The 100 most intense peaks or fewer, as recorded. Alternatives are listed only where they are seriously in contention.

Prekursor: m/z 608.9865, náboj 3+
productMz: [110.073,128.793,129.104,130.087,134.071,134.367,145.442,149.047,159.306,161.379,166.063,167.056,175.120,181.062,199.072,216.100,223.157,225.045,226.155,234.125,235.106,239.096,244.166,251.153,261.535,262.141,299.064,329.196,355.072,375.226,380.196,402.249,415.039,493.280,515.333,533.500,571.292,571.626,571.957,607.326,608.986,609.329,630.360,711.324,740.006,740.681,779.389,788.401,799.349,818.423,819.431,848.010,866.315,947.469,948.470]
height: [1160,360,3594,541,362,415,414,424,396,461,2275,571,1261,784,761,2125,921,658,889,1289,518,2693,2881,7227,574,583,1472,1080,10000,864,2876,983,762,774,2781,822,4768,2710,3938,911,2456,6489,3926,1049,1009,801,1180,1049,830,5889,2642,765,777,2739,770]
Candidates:
#1 LHQ[Deamidated]IKQEEGMDLINR - very strong, 99%
Molecular formula: C77H129N23O26S
Precursor mass error: +9.7 ppm
Share of listed intensity explained: 49%
Order not shown by the fragments: K5-Q6, G9-M10, I13-N14
Fragment matches: 251.153 [b2] | 818.423 [y7] | 571.292 [y14^3] | 571.957 [y14^3+2i] | 630.360 [y5] | 380.196 [b3] | 515.333 [y4] | 947.469 [y8] | 571.626 [y14^3+i] | 819.431 [y7+i] | 608.986 [p^3] | 175.120 [y1] | 779.389 [y13-17^2] | 110.073 [imm H] | 402.249 [y3] | 223.157 [a2] | 375.226 [b6^2] | 493.280 [b4] | 948.470 [y8+i]

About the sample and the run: Sample organism: Homo sapiens. Digestion of the proteins employed trypsin. Fragmentation type: HCD.